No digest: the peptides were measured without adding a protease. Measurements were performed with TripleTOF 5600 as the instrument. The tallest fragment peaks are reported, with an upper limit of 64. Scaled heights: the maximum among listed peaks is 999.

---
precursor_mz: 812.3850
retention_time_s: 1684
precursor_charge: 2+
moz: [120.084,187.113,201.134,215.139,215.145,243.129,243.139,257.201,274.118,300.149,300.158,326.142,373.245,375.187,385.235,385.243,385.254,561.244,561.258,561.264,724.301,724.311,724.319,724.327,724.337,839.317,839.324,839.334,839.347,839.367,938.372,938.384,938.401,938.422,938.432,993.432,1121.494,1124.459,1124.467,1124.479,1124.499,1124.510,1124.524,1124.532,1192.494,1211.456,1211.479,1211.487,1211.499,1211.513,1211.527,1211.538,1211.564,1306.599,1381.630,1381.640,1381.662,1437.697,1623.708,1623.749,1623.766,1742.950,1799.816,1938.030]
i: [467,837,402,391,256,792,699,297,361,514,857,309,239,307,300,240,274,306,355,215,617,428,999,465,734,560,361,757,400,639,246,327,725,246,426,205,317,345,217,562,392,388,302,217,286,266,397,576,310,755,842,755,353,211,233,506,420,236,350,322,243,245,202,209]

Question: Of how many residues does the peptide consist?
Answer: Its length is 14 residues.

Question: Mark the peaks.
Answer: a2 (215.139) | b3 (300.158) | y5 (561.264) | y6 (724.327) | y7 (839.347) | y8 (938.422) | y9 (1124.499) | y10 (1211.538) | y11-H2O (1306.599) | y12 (1381.640) | precursor (1623.766)

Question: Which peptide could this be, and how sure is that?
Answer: LEGLSWVDYGERAE (confidence 99%)

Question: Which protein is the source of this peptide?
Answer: Solute carrier family 12 member 4 (SLC12A4, Q9UP95), residues 20 to 33.